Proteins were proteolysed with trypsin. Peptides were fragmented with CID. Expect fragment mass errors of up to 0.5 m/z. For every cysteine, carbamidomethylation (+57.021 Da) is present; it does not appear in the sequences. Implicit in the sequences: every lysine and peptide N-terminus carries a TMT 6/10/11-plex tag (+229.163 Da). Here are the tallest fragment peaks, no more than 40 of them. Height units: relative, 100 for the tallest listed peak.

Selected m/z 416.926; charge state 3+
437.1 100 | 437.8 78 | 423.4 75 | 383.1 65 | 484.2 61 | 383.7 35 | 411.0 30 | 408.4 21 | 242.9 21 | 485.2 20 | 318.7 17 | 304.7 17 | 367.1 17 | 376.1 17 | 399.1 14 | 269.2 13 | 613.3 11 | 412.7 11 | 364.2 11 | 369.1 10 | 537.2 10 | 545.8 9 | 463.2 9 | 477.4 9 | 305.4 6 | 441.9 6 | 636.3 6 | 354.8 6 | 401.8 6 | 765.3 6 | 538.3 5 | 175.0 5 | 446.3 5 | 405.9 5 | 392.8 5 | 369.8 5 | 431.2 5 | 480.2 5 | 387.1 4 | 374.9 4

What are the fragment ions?
y1	175.0
y3	387.1
y4	484.2
y4^2+	242.9
y5	613.3
y8^2+	441.9
b1	367.1
b2	480.2
b3	537.2
b3^2+	269.2
b4	636.3
b4^2+	318.7
b5	765.3
b5^2+	383.1
y3-H2O	369.1
y7-H2O^2+	376.1
prec-H2O^3+	411.0
y4 isotope	485.2

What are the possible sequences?
#1 HLGVEPLVR - 99%

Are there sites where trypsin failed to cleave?
None were missed.

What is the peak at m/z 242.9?
That's y4^2+ at m/z 242.9, in other words the last 4 residues (PLVR), charge 2+.